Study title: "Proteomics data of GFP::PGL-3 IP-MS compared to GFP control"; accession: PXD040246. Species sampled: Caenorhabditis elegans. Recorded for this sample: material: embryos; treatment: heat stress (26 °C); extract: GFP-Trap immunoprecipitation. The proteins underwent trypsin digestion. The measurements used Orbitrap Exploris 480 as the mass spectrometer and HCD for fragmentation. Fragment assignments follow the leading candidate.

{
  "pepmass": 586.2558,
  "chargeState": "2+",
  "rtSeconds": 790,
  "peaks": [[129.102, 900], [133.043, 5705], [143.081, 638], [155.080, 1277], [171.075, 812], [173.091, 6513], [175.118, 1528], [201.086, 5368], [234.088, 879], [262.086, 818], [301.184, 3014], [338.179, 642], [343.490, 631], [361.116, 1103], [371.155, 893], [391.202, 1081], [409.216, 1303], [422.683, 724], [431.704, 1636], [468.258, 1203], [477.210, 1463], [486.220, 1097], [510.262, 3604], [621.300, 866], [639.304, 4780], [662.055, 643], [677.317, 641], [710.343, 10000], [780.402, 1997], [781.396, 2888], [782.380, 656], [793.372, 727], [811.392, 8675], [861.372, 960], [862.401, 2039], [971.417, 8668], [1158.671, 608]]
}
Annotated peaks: y1 +R 175.118 | y2 +Y 338.179 | y3 +A 409.216 | y4 +T 510.262 | y5 +E 639.304 | y6 +A 710.343 | y7 +T 811.392 | y8 +C[Carbamidomethyl] 971.417 | b2 +AE 201.086 | b3 +C[Carbamidomethyl] 361.116 | y5-18 621.300 | y7-18 793.372 | y8-18(2+) 477.210 | a2 173.091 | C[Carbamidomethyl]T-28 internal 234.088 | C[Carbamidomethyl]T internal 262.086 | immonium C(cam) 133.043
Assignment: AEC[Carbamidomethyl]TAETAYR
Match probability: 0.99
Also possible: n/a
Calculated mass: 1170.4975 Da
Precursor mass error: -0.4 ppm
Explained intensity: 72%
Bonds covered: 8 of 9
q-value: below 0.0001
Protein match: Malic enzyme (men-1, Q9U296)
Protein's organism: Caenorhabditis elegans
Observed mass: 1170.497 Da
Residues the ladder does not order: A1-E2